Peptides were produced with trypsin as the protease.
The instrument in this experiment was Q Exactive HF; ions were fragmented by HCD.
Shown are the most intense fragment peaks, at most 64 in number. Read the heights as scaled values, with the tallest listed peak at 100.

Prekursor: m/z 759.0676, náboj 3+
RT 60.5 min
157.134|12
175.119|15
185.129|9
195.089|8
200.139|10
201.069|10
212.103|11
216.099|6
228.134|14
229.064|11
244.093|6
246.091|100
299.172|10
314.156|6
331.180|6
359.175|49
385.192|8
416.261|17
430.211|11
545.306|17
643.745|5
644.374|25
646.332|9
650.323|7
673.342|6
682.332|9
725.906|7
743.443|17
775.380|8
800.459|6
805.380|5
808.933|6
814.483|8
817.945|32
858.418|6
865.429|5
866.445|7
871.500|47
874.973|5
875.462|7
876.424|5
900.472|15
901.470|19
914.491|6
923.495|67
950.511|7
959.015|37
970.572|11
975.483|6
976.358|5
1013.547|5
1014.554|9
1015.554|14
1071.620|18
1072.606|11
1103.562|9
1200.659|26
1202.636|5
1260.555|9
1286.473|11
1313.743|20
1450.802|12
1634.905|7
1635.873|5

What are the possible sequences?
MNIAPNPSHLETVGAVVEGIAR [confident]

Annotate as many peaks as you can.
246.09 (b2), 923.50 (y18²⁺), 359.18 (b3), 871.50 (y9), 959.02 (y19²⁺), 817.95 (y16²⁺), 1200.66 (y12), 644.37 (y6), 1313.74 (y13), 1071.62 (y11), 416.26 (y4), 545.31 (y5), 743.44 (y7), 175.12 (y1), 228.13 (NI internal), 1015.55 (y20²⁺), 1450.80 (y14), 157.13 (IA-CO internal), 430.21 (b4), 970.57 (y10), 212.10 (PN internal), 229.06 (b2-NH3), 299.17 (NIA internal), 200.14 (NI-CO internal), 185.13 (IA internal), 646.33 (PNPSHL internal), 814.48 (y8), 950.51 (y19-NH3²⁺), 725.91 (y14²⁺), 914.49 (y18-H2O²⁺), 331.18 (a3), 874.97 (y17²⁺)

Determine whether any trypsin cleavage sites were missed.
None were missed.

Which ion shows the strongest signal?
m/z 246.091 is assigned as b2, that is, the first 2 residues (MN), charge 1+.

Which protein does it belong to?
oxoglutarate dehydrogenase (succinyl-transferring) (V1I91_01750, A0ABU7IPH4, Maribacter cobaltidurans), residues 304 to 325; number of other genes with the same peptide: 1.

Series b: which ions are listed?
b2, b3 and b4.